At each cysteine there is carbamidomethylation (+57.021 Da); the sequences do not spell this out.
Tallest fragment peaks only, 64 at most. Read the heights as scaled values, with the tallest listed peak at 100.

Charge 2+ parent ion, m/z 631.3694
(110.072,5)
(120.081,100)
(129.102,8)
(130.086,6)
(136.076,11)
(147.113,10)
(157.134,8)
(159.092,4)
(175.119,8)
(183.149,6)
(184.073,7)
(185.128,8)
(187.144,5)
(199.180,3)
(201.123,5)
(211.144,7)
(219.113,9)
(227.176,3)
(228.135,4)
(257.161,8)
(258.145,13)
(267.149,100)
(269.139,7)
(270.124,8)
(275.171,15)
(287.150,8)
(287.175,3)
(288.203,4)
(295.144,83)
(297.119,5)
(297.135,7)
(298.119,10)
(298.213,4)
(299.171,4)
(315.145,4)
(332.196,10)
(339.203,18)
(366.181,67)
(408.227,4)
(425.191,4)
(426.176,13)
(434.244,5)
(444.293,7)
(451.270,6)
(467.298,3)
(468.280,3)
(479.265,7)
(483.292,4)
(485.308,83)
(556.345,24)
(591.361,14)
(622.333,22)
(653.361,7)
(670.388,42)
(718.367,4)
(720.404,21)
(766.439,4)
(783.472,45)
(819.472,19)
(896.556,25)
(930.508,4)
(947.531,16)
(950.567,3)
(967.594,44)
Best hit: FFALLNAPIQK (confident)
Modified residues: none; Calculated monoisotopic mass: 1260.7230 Da; Precursor mass error: +1.0 ppm; Share of listed intensity explained: 77%; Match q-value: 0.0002
Ion assignments: 147.113: y1 +K; 275.171: y2 +Q; 485.308: y4 +PI; 556.345: y5 +A; 670.388: y6 +N; 783.472: y7 +L; 896.556: y8 +L; 967.594: y9 +A; 295.144: b2 +FF; 366.181: b3 +A; 479.265: b4 +L; 129.102: y1-H2O; 130.086: y1-NH3; 257.161: y2-H2O; 258.145: y2-NH3; 467.298: y4-H2O; 468.280: y4-NH3; 653.361: y6-NH3; 766.439: y7-NH3; 950.567: y9-NH3; 267.149: a2; 451.270: a4; 157.134: internal AL-CO; 183.149: internal PI-CO; 185.128: internal AL; 199.180: internal LL-CO; 211.144: internal PI; 219.113: internal FA; 227.176: internal LL; 228.135: internal LN; 298.213: internal ALL; 299.171: internal LNA; 332.196: internal FAL; 339.203: internal PIQ; 120.081: imm F

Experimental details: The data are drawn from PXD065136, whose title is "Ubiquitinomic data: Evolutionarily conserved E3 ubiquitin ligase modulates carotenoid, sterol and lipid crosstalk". Sampled organism(s): Phaffia rhodozyma. Experimental condition: strain: CBS 6938; genotype: wild type; material: cells; time: 12 h culture; extract: K-ε-GG ubiquitin remnant peptide enrichment. The proteins underwent trypsin digestion. Fragment spectra were generated by HCD and measured on Q Exactive HF-X.